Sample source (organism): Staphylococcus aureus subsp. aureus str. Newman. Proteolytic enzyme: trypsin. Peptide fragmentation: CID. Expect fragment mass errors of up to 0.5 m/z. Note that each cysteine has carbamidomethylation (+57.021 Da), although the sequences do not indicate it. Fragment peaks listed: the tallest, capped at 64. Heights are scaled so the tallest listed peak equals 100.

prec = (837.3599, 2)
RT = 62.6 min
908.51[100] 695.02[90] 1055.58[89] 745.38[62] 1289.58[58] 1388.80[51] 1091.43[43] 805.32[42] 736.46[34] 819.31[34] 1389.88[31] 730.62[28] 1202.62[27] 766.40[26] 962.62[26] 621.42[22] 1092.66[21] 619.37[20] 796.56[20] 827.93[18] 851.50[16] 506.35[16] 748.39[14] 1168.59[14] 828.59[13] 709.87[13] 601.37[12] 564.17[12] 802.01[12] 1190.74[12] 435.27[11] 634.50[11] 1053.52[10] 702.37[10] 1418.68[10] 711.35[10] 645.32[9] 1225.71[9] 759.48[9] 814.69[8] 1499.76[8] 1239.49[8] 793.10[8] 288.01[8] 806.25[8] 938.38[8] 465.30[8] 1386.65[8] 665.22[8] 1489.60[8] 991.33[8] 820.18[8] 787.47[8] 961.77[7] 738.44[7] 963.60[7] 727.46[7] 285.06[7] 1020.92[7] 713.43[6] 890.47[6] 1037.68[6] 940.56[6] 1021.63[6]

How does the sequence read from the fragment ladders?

In neutral form, the 2+ precursor at m/z 837.3599 has a mass of 1672.705 Da.

y ladder, starting at 19.018 for water plus a proton, read from the C-terminus:
y ion 435.27: +416.25 = residues left unassigned
y ion 506.35: +71.08 = A
y ion 621.42: +115.07 = D
y ion 736.46: +115.04 = D
y ion 851.50: +115.04 = D
y ion 908.51: +57.01 = G
y ion 1055.58: +147.07 = F
y ion 1202.62: +147.04 = possibly F, or M(+15.99)
y ion 1289.58: +86.96 = S
y ion 1418.68: +129.10 = E
y ion 1489.60: +70.92 = A
How far from the last y ion to MH+? 184.11 = tentatively A + L/I, or P + S, order unknown

Reading the b ions from the N-terminus, with a proton (1.007) as the start:
b ion 619.37: +618.36 = residues left unassigned
b ion 766.40: +147.03 = F
b ion 938.38: +171.98 = tentatively A + T, or D + G, order unknown
b ion 1053.52: +115.14 = D
b ion 1168.59: +115.07 = D
b ion 1239.49: +70.90 = A
b ion 1386.65: +147.16 = possibly F, or M(+15.99)
b ion 1499.76: +113.11 = L/I
Final b -> MH+ less water: 155.94 = R

The steps fix <184.11>AES<147.04>FGDDDA<147.16>LR, where a mass stands for residues that they leave open. Each L may be isoleucine.

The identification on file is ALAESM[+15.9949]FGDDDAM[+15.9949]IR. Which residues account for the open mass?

- AL: calculated 184.121, observed 184.11
- M[+15.9949]: calculated 147.035, observed 147.04
- M[+15.9949]: calculated 147.035, observed 147.16
Calculated mass 1672.707 Da; observed 1672.705 Da.

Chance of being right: 0.99
Interpreted peaks: 435.27 y3, 506.35 y4, 601.37 b6-H2O, 619.37 b6, 621.42 y5, 645.32 y11++, 709.87 y12++, 736.46 y6, 738.44 a7, 745.38 y13++, 748.39 b7-H2O, 766.40 b7, 793.10 y14-H2O++, 802.01 y14++, 828.59 p-H2O++, 851.50 y7, 890.47 y8-H2O, 908.51 y8, 938.38 b9, 1037.68 y9-H2O, 1053.52 b10, 1055.58 y9, 1168.59 b11, 1202.62 y10, 1239.49 b12, 1289.58 y11, 1386.65 b13, 1418.68 y12, 1489.60 y13, 1499.76 b14